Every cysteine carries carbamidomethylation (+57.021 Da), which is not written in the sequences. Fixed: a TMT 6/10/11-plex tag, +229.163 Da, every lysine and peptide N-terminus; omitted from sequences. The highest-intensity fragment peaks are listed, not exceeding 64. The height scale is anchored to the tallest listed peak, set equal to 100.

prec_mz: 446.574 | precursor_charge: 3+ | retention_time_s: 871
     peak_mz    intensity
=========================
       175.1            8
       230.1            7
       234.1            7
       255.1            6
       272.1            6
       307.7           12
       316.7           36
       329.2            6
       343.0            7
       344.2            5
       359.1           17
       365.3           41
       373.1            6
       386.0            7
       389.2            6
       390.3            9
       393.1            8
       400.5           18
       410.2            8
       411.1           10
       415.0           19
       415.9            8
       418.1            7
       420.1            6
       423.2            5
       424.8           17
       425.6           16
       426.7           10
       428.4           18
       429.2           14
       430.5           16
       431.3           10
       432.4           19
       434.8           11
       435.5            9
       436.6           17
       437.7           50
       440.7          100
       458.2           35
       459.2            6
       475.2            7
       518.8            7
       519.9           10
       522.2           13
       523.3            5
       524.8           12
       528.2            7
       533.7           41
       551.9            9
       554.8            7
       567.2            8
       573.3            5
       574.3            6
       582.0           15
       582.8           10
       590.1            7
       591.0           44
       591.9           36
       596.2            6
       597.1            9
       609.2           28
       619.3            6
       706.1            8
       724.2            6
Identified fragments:
y1: 175.1
y2: 272.1
b3 2+: 307.7
b1: 343.0
y3: 359.1
b4 2+: 365.3
b2: 458.2
b2 isotope: 459.2
y4: 522.2
y4 isotope: 523.3
b7-H2O 2+: 524.8
b7 2+: 533.7
y5: 609.2
y6: 724.2
Best candidate: IDRDSYSPR (near certain, 99%)
Mods: only the fixed ones
Elemental formula: C54[13C]4H93N16[15N]O19
Calculated monoisotopic mass: 1336.6938 Da
Cleavages seen: 8 of 8
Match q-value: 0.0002
Taxon: Homo sapiens

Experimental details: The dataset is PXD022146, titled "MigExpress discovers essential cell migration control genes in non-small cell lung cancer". Sample organism: Homo sapiens. Proteomes of 54 non-small cell lung cancer cell lines, classed by measured migration speed, were profiled to find genes whose expression differs between fast- and slow-migrating cells. Cell lines were multiplexed with TMT10plex together with a pooled reference, and each plex was fractionated before LC-MS. Experimental condition: material: cultured cells (cell lysate); medium: RPMI with 10% FBS. The digestion used trypsin. Fragmentation: CID; instrument: Orbitrap Fusion Lumos. Expect fragment mass errors of up to 0.5 m/z.